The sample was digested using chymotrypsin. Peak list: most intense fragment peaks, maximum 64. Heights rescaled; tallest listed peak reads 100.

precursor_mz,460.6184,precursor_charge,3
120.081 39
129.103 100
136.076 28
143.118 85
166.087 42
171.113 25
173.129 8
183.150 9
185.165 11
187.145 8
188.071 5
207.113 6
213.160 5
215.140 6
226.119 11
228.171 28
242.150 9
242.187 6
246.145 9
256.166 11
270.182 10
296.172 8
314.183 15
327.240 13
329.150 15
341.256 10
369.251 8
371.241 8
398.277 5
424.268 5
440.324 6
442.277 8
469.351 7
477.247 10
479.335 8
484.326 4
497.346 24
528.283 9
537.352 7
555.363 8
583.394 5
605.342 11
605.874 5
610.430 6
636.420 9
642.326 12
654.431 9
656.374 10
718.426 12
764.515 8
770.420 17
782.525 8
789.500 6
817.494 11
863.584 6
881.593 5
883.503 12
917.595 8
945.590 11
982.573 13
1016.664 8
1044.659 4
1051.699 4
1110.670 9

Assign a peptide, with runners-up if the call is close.
#1 GLVKVIKNKAYF (confident)

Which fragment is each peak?
166.087: y1; 329.150: y2; 528.283: y4; 642.326: y5; 770.420: y6; 883.503: y7; 982.573: y8; 1110.670: y9; 171.113: b2; 270.182: b3; 398.277: b4; 497.346: b5; 610.430: b6; 1051.699: b10; 479.335: b5-H2O; 143.118: a2; 242.187: a3; 469.351: a5; 185.165: int LV-CO; 213.160: int LV; 228.171: int VK; 314.183: int NKA; 327.240: int VKV; 341.256: int LVK; 371.241: int KNK; 440.324: int LVKV; 442.277: int KNKA; 477.247: int NKAY; 484.326: int IKNK; 120.081: imm F; 136.076: imm Y

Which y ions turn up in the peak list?
y1, y2, y4, y5, y6, y7, y8 and y9.

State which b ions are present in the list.
b2, b3, b4, b5, b6 and b10.

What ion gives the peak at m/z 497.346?
m/z 497.346, ion b5, the first 5 residues (GLVKV), charge 1+.